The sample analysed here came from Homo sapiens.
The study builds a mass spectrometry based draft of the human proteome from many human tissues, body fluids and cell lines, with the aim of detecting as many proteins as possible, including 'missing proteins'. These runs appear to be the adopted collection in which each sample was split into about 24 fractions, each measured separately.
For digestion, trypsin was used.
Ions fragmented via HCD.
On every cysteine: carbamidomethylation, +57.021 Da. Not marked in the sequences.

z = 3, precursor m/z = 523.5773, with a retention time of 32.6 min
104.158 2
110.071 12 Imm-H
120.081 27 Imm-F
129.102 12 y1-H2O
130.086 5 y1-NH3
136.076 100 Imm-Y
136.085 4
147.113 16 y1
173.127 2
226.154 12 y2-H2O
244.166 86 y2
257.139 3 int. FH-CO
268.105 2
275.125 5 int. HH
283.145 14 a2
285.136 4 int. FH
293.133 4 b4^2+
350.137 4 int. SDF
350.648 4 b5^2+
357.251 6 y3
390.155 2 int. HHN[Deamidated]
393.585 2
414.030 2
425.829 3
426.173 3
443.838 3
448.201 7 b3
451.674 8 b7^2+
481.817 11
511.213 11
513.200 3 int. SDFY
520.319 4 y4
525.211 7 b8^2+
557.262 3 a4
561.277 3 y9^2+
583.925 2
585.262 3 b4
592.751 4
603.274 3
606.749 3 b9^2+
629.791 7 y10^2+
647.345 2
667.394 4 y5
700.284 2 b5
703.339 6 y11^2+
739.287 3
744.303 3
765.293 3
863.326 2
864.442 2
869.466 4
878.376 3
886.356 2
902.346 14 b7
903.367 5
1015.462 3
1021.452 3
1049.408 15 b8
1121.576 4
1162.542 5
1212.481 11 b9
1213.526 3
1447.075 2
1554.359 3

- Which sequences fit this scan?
  YFHHN[Deamidated]SDFYIPK
ID confidence: 0.99

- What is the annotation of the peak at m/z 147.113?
  The peak at m/z 147.113 is assigned to y1, which represents the last residue (K), charge 1+.